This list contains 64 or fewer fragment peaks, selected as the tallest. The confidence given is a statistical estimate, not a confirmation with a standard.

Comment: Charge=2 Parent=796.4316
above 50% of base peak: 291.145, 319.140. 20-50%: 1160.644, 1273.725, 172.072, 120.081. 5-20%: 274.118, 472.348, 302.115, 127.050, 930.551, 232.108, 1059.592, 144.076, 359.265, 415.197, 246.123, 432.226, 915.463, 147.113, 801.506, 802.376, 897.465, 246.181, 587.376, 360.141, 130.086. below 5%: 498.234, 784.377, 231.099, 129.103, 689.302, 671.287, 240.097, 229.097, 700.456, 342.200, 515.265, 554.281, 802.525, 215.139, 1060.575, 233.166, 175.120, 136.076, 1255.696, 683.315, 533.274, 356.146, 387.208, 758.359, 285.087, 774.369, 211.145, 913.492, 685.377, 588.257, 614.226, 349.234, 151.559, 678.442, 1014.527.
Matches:
1) [Carbamidomethyl]-NFLTEETLDLLVK: 0.70
Neutral mass: 1590.849 Da
Assignments:
291.145	a2
319.140	b2
1160.644	y10
1273.725	y11
172.072	b1
120.081	immonium F
472.348	y4
302.115	b2-NH3
930.551	y8
1059.592	y9
144.076	a1
359.265	y3
415.197	b3-NH3
432.226	b3
147.113	y1
801.506	y7
246.181	y2
587.376	y5
360.141	internal-TEE
130.086	y1-NH3
231.099	internal-TE
129.103	y1-H2O
700.456	y6
342.200	internal-LDL
515.265	b4-H2O
215.139	internal-LT
533.274	b4

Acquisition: In terms of species, the sample is from Verticillium dahliae JR2. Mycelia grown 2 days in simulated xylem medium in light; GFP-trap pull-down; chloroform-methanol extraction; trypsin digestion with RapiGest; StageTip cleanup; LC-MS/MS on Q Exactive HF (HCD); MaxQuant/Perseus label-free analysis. Experimental condition: strain: JR2; material: mycelium; medium: simulated xylem medium; time: 2 days; extract: GFP pull-down eluate. The digesting enzyme was trypsin. The spectra were recorded on Q Exactive HF. The peak lists were processed by MaxQuant, which moves fragments of known charge to their 1+ m/z.